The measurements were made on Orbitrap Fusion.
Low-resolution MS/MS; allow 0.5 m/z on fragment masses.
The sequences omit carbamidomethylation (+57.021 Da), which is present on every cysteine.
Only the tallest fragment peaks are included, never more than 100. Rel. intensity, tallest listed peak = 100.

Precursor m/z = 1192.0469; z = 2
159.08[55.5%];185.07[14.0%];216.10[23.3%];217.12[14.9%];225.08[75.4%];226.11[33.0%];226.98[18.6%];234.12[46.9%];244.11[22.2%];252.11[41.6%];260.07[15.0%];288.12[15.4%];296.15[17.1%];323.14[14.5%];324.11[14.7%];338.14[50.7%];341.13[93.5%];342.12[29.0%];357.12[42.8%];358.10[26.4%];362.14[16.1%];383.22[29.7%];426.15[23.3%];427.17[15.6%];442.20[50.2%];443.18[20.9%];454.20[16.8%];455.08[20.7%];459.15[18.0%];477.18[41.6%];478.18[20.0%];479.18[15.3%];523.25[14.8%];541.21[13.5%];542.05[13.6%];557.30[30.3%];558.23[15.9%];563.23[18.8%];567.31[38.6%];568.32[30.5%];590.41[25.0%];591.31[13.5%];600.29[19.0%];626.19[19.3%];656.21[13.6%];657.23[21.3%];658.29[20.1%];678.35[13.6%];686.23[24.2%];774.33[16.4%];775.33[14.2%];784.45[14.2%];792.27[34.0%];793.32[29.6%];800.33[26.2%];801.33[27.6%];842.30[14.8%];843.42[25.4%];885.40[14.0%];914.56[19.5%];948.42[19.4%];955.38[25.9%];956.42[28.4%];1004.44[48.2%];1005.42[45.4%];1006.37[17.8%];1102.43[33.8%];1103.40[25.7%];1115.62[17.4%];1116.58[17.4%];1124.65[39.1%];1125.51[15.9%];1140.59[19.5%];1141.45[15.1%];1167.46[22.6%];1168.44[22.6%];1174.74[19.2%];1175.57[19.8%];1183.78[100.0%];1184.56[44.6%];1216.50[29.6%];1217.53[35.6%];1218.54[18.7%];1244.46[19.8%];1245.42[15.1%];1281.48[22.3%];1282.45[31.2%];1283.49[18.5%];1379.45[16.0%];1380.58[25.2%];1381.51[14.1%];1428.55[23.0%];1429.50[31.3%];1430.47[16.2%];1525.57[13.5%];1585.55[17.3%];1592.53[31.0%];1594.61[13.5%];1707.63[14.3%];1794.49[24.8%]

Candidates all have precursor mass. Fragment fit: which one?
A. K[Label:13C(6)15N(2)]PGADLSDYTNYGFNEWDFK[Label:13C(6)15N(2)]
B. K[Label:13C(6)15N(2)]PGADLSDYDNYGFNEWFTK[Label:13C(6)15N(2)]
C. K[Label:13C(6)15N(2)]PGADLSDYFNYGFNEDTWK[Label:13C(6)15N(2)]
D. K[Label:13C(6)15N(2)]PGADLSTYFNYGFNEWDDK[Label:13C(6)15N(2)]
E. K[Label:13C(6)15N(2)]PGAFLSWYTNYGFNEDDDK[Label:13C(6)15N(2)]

C fits best.

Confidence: almost certain
Assigned peaks: [(341.13, "y2"), (159.08, "immonium W"), (442.20, "y3"), (1004.44, "y8"), (234.12, "b2"), (477.18, "b5"), (792.27, "b8"), (1102.43, "b10"), (557.30, "y4"), (1216.50, "b11"), (800.33, "y6"), (955.38, "b9"), (1103.40, "b10 M+1"), (590.41, "b6"), (686.23, "y5"), (216.10, "b2-H2O"), (1428.55, "y11"), (1167.46, "y9"), (1281.48, "y10"), (443.18, "y3 M+1"), (459.15, "b5-H2O"), (774.33, "b8-H2O"), (362.14, "b4"), (1379.45, "b12"), (324.11, "y2-NH3"), (323.14, "y2-H2O")]